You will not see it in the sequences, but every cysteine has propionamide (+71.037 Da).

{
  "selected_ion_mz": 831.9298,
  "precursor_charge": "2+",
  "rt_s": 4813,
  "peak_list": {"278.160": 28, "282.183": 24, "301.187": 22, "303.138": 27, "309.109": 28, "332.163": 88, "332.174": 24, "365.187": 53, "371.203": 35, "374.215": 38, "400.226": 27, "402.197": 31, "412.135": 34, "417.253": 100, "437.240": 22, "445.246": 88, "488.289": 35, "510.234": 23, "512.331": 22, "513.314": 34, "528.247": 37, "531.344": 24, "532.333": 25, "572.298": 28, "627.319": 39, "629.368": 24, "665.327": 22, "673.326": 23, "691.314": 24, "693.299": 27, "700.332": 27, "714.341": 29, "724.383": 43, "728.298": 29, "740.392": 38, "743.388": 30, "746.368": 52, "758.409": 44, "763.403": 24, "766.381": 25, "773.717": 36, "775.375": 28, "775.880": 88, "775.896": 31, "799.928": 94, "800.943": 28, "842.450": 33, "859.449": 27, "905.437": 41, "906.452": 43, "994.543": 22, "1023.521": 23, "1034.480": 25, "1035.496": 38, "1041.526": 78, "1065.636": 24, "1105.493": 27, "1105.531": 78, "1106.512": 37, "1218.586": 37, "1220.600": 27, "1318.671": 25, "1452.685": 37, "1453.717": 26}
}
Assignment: IPAYLAETLYYAM[+15.9949]K
How sure: very strong
Other contenders: none found
Modified residues: oxidation on M13
Molecular formula: C79H119N15O22S
Theoretical neutral mass: 1661.8375 Da
Bonds covered: 11 of 13
Source protein: Annexin A5 (ANXA5, P08758)
Location: 247-260
Species: Homo sapiens
Peptide ends: one end was not made by the enzyme
Order taken from the database: A12-K14
Peak labels: y3+ = 365.187, y4+ = 528.247, y5+ = 691.314, y7+ = 905.437, y8+ = 1034.480, y9+ = 1105.531, y10+ = 1218.586, y12+ = 1452.685, y13++ = 775.375, b3+ = 282.183, b4+ = 445.246, b6+ = 629.368, b7+ = 758.409, b8+ = 859.449, y3-CH4SO+ = 301.187, y4-H2O+ = 510.234, y9-CH4SO+ = 1041.526, y13-CH4SO++ = 743.388, y13-H2O++ = 766.381, b7-H2O+ = 740.392, precursor-CH4SO++ = 799.928

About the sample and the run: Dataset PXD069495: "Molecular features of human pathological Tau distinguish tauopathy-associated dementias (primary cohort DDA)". Derived from Homo sapiens. Recorded for this sample: material: cerebral cortex; clinical group: Alzheimer disease; extract: sarkosyl-insoluble fraction. Proteins were subjected to digestion with trypsin. Which instrument? timsTOF Pro.